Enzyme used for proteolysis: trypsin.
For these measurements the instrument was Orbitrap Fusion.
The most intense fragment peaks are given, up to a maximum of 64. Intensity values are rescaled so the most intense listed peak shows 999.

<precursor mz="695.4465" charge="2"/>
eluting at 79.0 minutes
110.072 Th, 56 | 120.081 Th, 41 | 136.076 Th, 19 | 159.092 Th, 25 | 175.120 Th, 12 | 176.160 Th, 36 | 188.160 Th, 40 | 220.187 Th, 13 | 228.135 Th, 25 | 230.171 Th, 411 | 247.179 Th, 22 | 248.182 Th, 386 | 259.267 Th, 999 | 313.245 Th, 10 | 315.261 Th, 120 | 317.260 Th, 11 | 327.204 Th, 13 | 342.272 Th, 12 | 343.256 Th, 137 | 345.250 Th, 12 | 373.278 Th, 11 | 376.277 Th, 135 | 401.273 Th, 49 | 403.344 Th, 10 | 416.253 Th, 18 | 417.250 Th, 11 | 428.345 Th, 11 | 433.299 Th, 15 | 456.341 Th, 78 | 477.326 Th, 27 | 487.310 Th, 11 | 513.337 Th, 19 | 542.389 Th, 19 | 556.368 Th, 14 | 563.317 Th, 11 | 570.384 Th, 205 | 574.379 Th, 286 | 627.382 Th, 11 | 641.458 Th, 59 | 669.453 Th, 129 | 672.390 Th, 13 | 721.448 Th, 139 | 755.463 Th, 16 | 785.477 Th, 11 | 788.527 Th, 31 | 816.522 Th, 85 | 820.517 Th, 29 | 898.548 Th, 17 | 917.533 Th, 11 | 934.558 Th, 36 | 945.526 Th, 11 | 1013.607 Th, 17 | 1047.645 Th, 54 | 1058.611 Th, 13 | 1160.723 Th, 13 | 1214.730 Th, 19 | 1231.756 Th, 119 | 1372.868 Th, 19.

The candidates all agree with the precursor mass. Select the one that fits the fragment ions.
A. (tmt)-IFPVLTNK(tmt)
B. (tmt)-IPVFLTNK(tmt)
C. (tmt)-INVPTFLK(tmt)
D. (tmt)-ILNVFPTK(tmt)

Answer: D

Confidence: 0.99
Assignments:
m/z 120.081: imm(F)
m/z 230.171: tag ion
m/z 315.261: a1
m/z 327.204: internal LNV
m/z 343.256: b1
m/z 376.277: y1
m/z 428.345: a2
m/z 456.341: b2
m/z 477.326: y2
m/z 542.389: a3
m/z 556.368: y3-H2O
m/z 570.384: b3
m/z 574.379: y3
m/z 641.458: a4
m/z 669.453: b4
m/z 721.448: y4
m/z 788.527: a5
m/z 816.522: b5
m/z 820.517: y5
m/z 917.533: y6-NH3
m/z 934.558: y6
m/z 1047.645: y7